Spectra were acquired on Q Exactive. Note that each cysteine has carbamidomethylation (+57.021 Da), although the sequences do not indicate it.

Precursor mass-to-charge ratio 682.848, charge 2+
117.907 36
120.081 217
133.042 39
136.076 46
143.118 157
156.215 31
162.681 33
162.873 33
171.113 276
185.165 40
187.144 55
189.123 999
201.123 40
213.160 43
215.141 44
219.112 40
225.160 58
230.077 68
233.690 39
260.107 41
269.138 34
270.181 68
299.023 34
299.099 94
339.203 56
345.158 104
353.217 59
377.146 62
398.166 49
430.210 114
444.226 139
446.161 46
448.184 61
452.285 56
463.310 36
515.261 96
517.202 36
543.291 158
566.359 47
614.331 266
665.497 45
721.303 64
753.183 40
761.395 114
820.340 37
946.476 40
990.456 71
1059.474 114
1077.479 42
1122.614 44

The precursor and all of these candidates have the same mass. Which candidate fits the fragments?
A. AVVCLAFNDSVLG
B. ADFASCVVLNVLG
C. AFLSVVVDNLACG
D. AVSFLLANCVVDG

Answer A: AVVCLAFNDSVLG. Matching the b and y ions to the spectrum gives 9 for A, 2 for B, 2 for C and 1 for D.

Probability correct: 99%
Interpreted peaks: 189.123 y2, 171.113 b2, 614.331 b6, 120.081 imm F, 543.291 b5, 143.118 a2, 444.226 int(VCLA), 1059.474 b10-H2O, 761.395 b7, 430.210 b4, 345.158 int(CLA), 990.456 b9, 230.077 int(ND), 270.181 b3, 377.146 int(FND), 448.184 int(AFND), 213.160 int(VL), 1077.479 b10, 260.107 int(VC), 219.112 int(AF), 185.165 int(VL-CO), 133.042 imm C(cam)